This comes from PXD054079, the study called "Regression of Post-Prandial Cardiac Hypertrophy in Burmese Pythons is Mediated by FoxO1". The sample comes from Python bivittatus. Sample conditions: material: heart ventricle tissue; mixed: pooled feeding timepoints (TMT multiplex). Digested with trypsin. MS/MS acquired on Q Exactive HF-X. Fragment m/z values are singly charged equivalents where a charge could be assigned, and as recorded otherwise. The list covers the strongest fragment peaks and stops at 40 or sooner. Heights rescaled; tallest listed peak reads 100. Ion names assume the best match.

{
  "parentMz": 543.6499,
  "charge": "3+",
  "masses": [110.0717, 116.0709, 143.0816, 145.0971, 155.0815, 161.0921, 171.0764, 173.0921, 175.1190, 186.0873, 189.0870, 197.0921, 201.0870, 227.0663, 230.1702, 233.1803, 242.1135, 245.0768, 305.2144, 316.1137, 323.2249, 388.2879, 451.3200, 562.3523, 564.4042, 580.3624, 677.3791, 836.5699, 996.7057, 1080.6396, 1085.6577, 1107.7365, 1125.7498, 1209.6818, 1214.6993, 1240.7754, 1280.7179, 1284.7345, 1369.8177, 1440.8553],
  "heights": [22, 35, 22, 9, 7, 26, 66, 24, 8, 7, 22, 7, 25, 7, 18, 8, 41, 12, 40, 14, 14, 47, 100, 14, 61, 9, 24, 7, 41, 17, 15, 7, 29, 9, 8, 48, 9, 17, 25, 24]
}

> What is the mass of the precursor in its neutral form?
Take the m/z, subtract 1.00728, multiply what remains by 3, and you get 1627.928 Da.

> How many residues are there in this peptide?
9 amino acid residues.

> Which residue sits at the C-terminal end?
K (lysine).

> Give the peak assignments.
451.3200 -> y1, 564.4042 -> y2, 996.7057 -> y3, 1125.7498 -> y4, 1240.7754 -> y5, 1369.8177 -> y6, 1440.8553 -> y7, 189.0870 -> b2, 1107.7365 -> y4-H2O, 171.0764 -> b2-H2O, 242.1135 -> b3-H2O, 161.0921 -> a2, 145.0971 -> internal TA-CO, 155.0815 -> internal TA-H2O, 173.0921 -> internal TA, 201.0870 -> internal AE, 227.0663 -> internal ED-H2O, 245.0768 -> internal ED, 316.1137 -> internal AED, 562.3523 -> internal EK[+304.2071], 677.3791 -> internal DEK[+304.2071], 305.2144 -> whole tag

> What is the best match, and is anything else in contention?
STAEDEK[+304.2071]LK[+304.2071]
Estimated probability: 99%